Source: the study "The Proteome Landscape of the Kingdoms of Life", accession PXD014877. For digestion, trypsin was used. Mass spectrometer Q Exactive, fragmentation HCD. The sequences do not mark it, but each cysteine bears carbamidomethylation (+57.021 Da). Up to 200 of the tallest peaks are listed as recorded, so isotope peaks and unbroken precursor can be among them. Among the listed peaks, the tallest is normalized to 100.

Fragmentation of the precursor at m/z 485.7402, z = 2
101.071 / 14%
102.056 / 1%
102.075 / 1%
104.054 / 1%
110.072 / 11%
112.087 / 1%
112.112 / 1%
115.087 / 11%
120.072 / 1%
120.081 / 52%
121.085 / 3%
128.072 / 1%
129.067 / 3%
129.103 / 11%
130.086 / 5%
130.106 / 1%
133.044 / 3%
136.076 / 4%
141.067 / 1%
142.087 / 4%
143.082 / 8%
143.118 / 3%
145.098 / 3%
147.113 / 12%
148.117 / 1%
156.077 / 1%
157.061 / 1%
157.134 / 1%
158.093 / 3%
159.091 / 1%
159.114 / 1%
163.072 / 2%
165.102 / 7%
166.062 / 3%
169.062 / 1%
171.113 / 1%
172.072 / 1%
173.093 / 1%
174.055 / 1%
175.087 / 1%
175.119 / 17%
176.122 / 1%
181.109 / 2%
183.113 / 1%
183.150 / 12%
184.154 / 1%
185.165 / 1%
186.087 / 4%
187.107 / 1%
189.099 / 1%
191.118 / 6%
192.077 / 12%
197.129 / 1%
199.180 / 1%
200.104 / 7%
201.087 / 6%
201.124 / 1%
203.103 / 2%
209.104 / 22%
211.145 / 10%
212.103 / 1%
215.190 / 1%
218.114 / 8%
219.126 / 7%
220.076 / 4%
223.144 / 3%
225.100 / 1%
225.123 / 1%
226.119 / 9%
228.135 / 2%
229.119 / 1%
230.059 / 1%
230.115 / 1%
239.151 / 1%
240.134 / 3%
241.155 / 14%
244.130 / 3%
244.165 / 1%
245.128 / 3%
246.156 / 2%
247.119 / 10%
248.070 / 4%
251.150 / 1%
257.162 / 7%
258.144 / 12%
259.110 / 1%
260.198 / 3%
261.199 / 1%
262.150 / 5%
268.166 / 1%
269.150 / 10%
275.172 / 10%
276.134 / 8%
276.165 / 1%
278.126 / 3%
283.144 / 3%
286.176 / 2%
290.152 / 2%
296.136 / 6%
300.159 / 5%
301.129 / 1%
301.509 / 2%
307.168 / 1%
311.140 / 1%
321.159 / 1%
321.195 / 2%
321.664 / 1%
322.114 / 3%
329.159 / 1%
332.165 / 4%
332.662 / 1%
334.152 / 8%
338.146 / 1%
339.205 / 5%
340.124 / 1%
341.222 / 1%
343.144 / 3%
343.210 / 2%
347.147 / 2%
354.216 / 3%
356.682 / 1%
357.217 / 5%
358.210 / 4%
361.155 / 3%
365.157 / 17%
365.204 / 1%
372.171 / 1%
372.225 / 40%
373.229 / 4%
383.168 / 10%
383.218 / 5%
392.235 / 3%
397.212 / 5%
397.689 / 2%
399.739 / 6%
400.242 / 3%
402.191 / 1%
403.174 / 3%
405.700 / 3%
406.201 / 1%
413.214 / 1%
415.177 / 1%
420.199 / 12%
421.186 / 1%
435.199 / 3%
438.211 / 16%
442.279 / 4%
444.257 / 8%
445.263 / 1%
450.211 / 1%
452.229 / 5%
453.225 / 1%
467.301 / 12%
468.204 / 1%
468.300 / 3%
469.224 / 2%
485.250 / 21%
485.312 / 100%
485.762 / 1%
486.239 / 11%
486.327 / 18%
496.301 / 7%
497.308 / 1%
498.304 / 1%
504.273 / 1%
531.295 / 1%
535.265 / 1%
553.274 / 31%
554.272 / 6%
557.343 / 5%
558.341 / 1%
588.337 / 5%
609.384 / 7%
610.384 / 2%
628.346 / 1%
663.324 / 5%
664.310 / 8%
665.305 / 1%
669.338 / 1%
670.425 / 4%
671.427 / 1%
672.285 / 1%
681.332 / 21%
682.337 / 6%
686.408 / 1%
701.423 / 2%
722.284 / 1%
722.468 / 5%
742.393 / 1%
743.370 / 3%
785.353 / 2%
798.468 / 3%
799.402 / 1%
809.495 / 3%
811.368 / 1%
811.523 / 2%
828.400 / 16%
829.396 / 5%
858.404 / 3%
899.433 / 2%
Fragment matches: y1 at 175.119, y2 at 262.150, y3 at 452.229, y4 at 553.274, y5 at 681.332, y6 at 828.400, y7 at 899.433, b2 at 143.082, b3 at 290.152, y1-NH3 at 158.093, y2-NH3 at 245.128, y3-NH3 at 435.199, y4-H2O at 535.265, y5-H2O at 663.324, y5-NH3 at 664.310, y5-H2O(2+) at 332.165, y6-NH3 at 811.368, y6-H2O(2+) at 405.700, a2 at 115.087, immonium Q at 101.071, immonium R-NH3 at 112.087, immonium F at 120.081, immonium W at 159.091, immonium Q iso1 at 102.075, immonium F iso1 at 121.085, y1 iso1 at 176.122, y6-H2O(2+) iso1 at 406.201, y4 iso1 at 554.272, y5 iso1 at 682.337
Proposed peptide: AAFQTW(kyn)SR
Posterior probability: 0.90
Mods: oxidation to kynurenine on W6; Chemical formula: C43H63N13O13; From protein: Aldehyde dehydrogenase 9 family member A1 (ALDH9A1, A0A8V0Y9P9); Protein positions: 145-152; Neutral mass: 969.466 Da